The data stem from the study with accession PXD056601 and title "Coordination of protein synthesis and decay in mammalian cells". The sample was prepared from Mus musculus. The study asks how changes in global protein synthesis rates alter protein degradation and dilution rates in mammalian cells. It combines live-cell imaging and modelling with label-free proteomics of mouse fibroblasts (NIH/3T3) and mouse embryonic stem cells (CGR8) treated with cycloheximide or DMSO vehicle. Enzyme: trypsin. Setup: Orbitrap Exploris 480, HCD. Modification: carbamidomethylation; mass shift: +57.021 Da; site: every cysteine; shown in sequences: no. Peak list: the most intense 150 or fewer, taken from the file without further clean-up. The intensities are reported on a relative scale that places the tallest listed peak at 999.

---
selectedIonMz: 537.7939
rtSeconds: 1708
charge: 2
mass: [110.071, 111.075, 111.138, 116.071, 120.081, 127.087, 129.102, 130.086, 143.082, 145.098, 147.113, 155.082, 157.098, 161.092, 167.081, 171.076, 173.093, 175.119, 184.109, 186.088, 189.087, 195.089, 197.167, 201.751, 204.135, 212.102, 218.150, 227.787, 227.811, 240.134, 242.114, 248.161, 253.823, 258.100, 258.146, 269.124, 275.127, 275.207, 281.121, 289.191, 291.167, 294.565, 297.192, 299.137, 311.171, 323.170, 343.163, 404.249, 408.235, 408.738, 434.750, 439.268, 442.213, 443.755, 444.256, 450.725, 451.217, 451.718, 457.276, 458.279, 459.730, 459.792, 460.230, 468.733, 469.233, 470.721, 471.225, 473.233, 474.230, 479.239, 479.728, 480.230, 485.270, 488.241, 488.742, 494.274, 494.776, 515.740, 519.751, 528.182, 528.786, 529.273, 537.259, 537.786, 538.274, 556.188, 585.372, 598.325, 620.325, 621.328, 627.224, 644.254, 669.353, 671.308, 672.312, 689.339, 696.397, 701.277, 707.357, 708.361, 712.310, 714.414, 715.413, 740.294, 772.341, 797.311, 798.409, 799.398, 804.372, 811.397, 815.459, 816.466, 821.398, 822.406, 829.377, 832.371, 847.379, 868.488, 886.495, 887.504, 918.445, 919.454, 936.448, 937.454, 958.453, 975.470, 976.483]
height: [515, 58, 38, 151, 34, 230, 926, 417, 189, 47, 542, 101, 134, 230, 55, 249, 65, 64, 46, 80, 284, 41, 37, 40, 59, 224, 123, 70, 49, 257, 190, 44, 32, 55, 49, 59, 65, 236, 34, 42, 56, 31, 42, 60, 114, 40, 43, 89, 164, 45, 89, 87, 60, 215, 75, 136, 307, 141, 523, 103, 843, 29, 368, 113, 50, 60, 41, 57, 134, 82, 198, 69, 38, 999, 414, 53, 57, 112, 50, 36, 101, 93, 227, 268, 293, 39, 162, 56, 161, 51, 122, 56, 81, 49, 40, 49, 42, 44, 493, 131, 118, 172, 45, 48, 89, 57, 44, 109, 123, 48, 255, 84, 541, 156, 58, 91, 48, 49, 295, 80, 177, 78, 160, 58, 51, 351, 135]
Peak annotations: 147.113 [y1]; 218.150 [y2]; 289.191 [y3]; 457.276 [y5]; 585.372 [y6]; 714.414 [y7]; 815.459 [y8]; 408.235 [y8(2+)]; 886.495 [y9]; 443.755 [y9(2+)]; 494.274 [y10(2+)]; 189.087 [b2]; 129.102 [y1-H2O]; 130.086 [y1-NH3]; 696.397 [y7-H2O]; 868.488 [y9-H2O]; 434.750 [y9-H2O(2+)]; 485.270 [y10-H2O(2+)]; 171.076 [b2-H2O]; 242.114 [b3-H2O]; 343.163 [b4-H2O]; 161.092 [a2]; 528.786 [p-H2O(2+)]; 529.273 [p-NH3(2+)]; 240.134 [internal PAA]; 297.192 [internal KPA]; 311.171 [internal PAAA]; 408.738 [y8(2+)+i]; 444.256 [y9(2+)+i]; 458.279 [y5+i]; 494.776 [y10(2+)+i]; 715.413 [y7+i]; 816.466 [y8+i]; 887.504 [y9+i]
Call: STATEKPAAAK
Chance of being right: 0.99
Other contenders: none
Chemical formula: C45H79N13O17
Calculated mass: 1073.5717 Da
Share of listed intensity explained: 34%
Bond coverage: 9 of 10
Organism: Mus musculus
Termini: one end was not made by the enzyme